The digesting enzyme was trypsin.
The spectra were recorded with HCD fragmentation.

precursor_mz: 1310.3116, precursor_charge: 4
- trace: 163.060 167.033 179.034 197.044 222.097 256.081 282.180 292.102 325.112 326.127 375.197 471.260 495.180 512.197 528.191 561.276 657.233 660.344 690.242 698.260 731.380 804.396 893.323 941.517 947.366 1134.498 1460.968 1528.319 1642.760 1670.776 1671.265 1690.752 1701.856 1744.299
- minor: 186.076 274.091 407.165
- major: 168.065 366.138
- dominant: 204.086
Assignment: not identified
Neutral mass: 5237.217 Da